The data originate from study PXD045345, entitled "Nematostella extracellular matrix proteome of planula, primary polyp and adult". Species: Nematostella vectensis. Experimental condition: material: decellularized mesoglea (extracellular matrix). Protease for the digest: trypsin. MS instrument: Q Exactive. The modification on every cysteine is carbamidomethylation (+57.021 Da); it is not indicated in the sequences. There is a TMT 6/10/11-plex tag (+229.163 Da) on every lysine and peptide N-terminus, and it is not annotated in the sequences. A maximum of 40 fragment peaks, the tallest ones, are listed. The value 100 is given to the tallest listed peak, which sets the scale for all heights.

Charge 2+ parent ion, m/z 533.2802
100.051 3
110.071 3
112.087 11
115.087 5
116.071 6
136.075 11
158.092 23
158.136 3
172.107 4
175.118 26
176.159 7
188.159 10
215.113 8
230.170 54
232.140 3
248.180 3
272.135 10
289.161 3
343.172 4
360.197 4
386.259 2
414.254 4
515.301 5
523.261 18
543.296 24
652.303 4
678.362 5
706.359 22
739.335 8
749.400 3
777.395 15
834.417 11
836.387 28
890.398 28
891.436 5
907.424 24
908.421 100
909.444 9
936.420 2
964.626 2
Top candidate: PSEYAGGR
Confidence: secure
Modifications: only the fixed ones
Molecular formula: C43[13C]4H73N12[15N]O15
Calculated monoisotopic mass: 1064.5454 Da
Error: +0.5 ppm
Share of listed intensity explained: 55%
Backbone bonds with an ion: 7 of 7
From protein: Protein disulfide-isomerase (NEMVEDRAFT_v1g118540, A7SHH5)
Protein positions: 110-117
Residues the ladder does not order: none
Ion assignments:
112.087 → Imm-R-NH3
136.075 → Imm-Y
158.092 → y1-NH3
175.118 → y1
215.113 → y2-NH3
230.170 → whole tag
232.140 → y2
272.135 → y3-NH3
289.161 → y3
343.172 → y4-NH3
360.197 → y4
386.259 → a2
414.254 → b2
515.301 → a3
523.261 → y5
543.296 → b3
652.303 → y6
678.362 → a4
706.359 → b4
739.335 → y7
749.400 → a5
777.395 → b5
834.417 → b6
891.436 → b7